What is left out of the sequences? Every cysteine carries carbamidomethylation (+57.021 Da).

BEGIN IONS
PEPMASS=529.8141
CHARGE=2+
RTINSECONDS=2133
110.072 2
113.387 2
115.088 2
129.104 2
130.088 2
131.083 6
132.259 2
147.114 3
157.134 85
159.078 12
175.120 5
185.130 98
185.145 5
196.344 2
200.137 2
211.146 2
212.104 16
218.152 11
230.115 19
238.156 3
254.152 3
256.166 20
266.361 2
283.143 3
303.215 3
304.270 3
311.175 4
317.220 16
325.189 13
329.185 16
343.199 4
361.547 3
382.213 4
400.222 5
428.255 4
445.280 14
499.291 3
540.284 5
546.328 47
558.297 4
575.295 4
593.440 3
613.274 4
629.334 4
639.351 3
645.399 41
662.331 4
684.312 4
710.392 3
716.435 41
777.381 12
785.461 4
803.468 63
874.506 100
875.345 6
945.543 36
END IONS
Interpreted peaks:
y1: 147.114
y2: 218.152
y3: 317.220
y4: 445.280
y5: 546.328
y6: 645.399
y7: 716.435
y8: 803.468
y9: 874.506
y10: 945.543
b2: 185.130
b3: 256.166
b4: 343.199
y1-H2O: 129.104
y1-NH3: 130.088
y4-NH3: 428.255
y8-H2O: 785.461
b3-H2O: 238.156
b4-H2O: 325.189
a2: 157.134
int. AS-CO: 131.083
int. AS: 159.078
int. TQ-H2O: 212.104
int. TQ: 230.115
int. VTQ-H2O: 311.175
int. VTQ: 329.185
int. AVTQ: 400.222
Likeliest peptide: LAASAVTQVAK (0.99)
Intensity explained: 87%
Bond coverage: 10 of 10
Residues the ladder does not order: none

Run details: Sample organism: Homo sapiens. Acquired with HCD fragmentation.